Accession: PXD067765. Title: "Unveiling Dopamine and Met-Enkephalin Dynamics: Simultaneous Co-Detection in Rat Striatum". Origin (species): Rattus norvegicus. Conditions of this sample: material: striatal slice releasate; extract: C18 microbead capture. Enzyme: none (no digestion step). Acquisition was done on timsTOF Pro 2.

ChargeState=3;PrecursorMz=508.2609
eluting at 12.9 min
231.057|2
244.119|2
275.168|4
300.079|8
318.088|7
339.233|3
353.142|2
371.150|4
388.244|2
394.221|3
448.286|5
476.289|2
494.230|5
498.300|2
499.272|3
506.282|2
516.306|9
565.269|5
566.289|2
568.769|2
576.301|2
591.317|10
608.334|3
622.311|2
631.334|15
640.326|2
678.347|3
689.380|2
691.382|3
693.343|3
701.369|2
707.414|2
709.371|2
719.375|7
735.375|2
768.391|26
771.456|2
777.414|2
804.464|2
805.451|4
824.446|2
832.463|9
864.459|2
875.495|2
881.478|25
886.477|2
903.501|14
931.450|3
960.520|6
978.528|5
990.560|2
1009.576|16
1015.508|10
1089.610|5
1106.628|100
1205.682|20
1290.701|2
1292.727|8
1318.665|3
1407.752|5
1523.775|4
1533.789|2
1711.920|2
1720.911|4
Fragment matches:
- 275.168: y3
- 388.244: y4
- 516.306: y5
- 631.334: y6
- 768.391: y7
- 881.478: y8
- 1009.576: y9
- 1106.628: y10
- 1205.682: y11
- 1292.727: y12
- 1407.752: y13
- 231.057: b2
- 318.088: b3
- 499.272: y5-NH3
- 864.459: y8-NH3
- 1089.610: y10-NH3
- 300.079: b3-H2O
- 339.233: internal PKL
- 476.289: internal PKLH
- 494.230: internal LHDQ
- 591.317: internal PKLHD
- 719.375: internal PKLHDQ
First choice: DDSVPKLHDQLAGK
P(correct): 99%
Competing matches: none close
Mods: none
Precursor error: -11.7 ppm
Backbone bonds with an ion: 11 of 13
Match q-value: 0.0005
From protein: Phosphatidylethanolamine-binding protein 1 (Pebp1, P31044)
Protein positions: 174-187
Species: Rattus norvegicus